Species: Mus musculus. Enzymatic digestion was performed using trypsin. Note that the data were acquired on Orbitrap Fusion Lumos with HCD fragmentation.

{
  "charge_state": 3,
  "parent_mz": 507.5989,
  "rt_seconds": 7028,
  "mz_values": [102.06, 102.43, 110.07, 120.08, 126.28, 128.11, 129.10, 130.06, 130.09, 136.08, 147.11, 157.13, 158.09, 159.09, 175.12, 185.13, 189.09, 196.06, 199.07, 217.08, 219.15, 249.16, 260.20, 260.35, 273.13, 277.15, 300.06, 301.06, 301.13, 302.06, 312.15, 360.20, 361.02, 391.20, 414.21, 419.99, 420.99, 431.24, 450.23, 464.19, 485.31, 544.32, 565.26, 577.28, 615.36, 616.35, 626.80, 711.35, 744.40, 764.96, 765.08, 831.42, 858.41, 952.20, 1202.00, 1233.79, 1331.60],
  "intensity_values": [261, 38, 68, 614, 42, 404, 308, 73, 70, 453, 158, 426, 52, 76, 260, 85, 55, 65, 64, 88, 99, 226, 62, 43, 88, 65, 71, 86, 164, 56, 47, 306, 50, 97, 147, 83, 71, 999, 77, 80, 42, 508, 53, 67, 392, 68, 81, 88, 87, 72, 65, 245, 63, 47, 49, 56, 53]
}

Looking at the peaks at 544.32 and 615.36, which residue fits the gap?
The match is alanine (A): gap 71.04, residue mass 71.04.

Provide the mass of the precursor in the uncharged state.
A neutral mass of 1519.775 Da follows from (m/z − 1.00728) × 3.

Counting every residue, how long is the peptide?
Residue count: 13.

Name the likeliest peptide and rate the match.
{"LYNWLSEALANAR": 0.99}

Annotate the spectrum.
102.06,imm(E)
136.08,imm(Y)
157.13,int(AL-CO)
158.09,y(1)-NH3
159.09,imm(W)
175.12,y(1)
185.13,int(AL)
189.09,int(SE-CO)
199.07,int(SE-H2O)
217.08,int(SE)
249.16,a(2)
273.13,int(NW-CO)
277.15,b(2)
301.13,int(NW)
360.20,y(3)
391.20,b(3)
414.21,y(4)-NH3
431.24,y(4)
464.19,int(YNW)
544.32,y(5)
577.28,b(4)
615.36,y(6)
744.40,y(7)
831.42,y(8)

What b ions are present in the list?
b2, b3 and b4.

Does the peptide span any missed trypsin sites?
Missed cleavages: none.

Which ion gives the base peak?
m/z 431.24 corresponds to y(4), i.e. the last 4 residues (ANAR), charge 1+.